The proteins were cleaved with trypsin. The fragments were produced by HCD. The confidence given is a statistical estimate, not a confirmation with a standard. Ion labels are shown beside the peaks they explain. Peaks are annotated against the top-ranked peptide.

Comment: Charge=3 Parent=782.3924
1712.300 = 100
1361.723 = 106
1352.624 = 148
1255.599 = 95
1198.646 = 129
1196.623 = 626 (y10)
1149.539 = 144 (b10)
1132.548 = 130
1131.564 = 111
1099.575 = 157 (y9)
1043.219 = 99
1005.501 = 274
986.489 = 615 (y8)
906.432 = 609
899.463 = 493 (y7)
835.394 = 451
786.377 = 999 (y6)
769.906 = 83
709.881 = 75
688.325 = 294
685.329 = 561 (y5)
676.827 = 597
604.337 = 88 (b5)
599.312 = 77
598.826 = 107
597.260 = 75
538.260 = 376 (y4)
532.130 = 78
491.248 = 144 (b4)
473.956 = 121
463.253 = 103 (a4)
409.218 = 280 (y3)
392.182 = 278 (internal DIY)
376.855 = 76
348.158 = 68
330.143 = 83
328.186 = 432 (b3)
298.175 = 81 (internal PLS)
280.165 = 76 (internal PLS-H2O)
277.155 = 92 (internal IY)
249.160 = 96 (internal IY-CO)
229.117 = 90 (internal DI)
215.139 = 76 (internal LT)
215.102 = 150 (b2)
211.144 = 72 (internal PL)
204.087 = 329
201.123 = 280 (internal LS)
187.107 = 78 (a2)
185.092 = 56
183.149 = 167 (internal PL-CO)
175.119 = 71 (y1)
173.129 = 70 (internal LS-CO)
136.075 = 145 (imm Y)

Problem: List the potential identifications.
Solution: VDIYLDQSNTPLSLTFEAYR [99%]

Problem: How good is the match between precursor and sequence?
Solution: Error -1.4 ppm vs. calculated m/z 782.3935.